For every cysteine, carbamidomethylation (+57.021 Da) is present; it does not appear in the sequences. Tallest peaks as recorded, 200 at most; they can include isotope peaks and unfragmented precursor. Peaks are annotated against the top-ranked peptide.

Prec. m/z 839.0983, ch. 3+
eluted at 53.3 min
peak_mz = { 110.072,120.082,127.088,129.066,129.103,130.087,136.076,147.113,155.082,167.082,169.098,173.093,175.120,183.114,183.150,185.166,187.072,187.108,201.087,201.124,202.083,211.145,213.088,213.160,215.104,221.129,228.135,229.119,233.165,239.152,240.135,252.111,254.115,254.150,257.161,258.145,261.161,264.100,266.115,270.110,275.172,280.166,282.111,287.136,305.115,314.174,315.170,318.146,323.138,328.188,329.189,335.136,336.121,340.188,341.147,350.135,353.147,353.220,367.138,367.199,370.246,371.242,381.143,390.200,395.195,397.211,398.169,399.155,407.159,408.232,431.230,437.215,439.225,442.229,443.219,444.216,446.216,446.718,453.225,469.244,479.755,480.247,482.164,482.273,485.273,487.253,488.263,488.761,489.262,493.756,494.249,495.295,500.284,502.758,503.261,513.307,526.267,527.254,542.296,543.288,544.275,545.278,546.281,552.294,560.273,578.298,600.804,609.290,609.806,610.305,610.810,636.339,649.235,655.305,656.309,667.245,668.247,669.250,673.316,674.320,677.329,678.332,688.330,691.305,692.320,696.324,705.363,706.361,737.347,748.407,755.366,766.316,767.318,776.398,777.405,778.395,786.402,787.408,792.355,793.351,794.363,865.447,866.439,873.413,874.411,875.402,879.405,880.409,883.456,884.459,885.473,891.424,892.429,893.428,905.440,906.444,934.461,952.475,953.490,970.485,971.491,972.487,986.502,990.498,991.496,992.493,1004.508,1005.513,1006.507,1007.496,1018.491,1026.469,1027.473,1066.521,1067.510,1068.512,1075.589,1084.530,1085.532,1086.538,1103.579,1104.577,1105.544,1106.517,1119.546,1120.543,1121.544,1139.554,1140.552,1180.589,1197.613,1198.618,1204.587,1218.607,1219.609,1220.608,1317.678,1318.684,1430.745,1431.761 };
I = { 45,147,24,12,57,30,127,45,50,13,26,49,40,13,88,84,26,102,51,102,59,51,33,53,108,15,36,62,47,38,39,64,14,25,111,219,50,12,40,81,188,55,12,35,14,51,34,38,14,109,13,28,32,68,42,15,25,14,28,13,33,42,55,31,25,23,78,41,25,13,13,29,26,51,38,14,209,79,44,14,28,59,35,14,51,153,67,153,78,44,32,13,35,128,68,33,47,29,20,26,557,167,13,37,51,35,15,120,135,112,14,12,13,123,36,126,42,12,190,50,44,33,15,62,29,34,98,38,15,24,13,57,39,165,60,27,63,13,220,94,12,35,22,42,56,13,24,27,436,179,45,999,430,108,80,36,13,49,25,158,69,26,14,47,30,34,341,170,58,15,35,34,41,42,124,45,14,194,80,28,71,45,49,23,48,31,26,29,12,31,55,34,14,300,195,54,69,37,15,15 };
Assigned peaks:
147.113,y1 +K
275.172,y2 +Q
390.200,y3 +D
487.253,y4 +P
544.275,y5 +G
673.316,y6 +E
786.402,y7 +L
883.456,y8 +P
442.229,y8^2+
970.485,y9 +S
1084.530,y10 +N
1197.613,y11 +L
986.502,b18^2+
129.103,y1-18
130.087,y1-17
257.161,y2-18
258.145,y2-17
469.244,y4-18
526.267,y5-18
655.305,y6-18
952.475,y9-18
1066.521,y10-18
1067.510,y10-17
1180.589,y11-17
353.220,b3-18
688.330,b6-18
494.249,b9-18^2+
270.110,int(GPD)
314.174,int(VDV)
315.170,int(LNS)
328.188,int(DIV)
336.121,int(DGY)
340.188,int(PLE)
341.147,int(PDQ)
350.135,int(YAD)
397.211,int(PLEG)
398.169,int(GPDQ)
399.155,int(EGPD)
407.159,int(DGYA)
609.290,int(PLEGPD)
136.076,imm(Y)
329.189,int(DIV) isotope
545.278,y5 isotope
546.281,y5 2nd isotope
656.309,y6-18 isotope
674.320,y6 isotope
787.408,y7 isotope
884.459,y8 isotope
971.491,y9 isotope
972.487,y9 2nd isotope
1068.512,y10-17 isotope
1085.532,y10 isotope
1086.538,y10 2nd isotope
1198.618,y11 isotope
Proposed peptides: {"(ac)-VTKDGYADIVDVLNSPLEGPDQK": "80%", "VTK(ac)DGYADIVDVLNSPLEGPDQK": "10%"}
Measured neutral mass: 2514.273 Da

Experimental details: The sample was taken from Homo sapiens. Protease: trypsin. Precursors were fragmented using HCD.